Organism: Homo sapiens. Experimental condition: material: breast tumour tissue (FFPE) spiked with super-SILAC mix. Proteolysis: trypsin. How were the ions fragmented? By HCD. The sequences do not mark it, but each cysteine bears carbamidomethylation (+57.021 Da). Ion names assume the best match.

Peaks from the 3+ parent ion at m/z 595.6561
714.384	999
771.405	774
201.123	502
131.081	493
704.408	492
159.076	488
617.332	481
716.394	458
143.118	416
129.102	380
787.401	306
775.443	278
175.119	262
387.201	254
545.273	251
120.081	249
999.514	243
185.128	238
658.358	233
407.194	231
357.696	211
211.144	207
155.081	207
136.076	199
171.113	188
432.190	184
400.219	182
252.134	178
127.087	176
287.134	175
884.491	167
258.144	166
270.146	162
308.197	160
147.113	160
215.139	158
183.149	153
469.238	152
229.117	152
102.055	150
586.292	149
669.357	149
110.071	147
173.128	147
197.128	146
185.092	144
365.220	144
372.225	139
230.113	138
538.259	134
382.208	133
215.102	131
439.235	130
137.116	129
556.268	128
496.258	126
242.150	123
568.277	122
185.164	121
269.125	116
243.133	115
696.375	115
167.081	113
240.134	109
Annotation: y1 147.113; y3 407.194; y5 617.332; y6 714.384; y6++ 357.696; y7 771.405; y8 884.491; y9 999.514; b2 159.076; b3 230.113; b4 287.134; b5 400.219; y1-H2O 129.102; y2-H2O 258.144; y6-H2O 696.375; b4-H2O 269.125; b5-H2O 382.208; b6-H2O 469.238; b7-H2O 556.268; b8-H2O 669.357; a2 131.081; a5 372.225; internal-GP-CO 127.087; internal-GL-CO 143.118; internal-GP 155.081; internal-GL 171.113; internal-LS-CO 173.128; internal-PL-CO 183.149; internal-LS 201.123; internal-PL 211.144; internal-VD 215.102; internal-DL 229.117; internal-AGL 242.150; internal-GPP 252.134; internal-PPL 308.197; internal-LGPP 365.220; internal-PPLM 439.235; internal-PPLME 568.277; imm(E) 102.055
Best hit: SAAGLSSLVDLGPPLMEK
Confidence in the match: 0.99
Chemical formula: C78H133N19O26S | Calculated mass: 1783.9390 Da | Precursor mass error: +4.2 ppm | Cleavages seen: 11 of 17 | Organism: Homo sapiens | Neutral mass: 1783.946 Da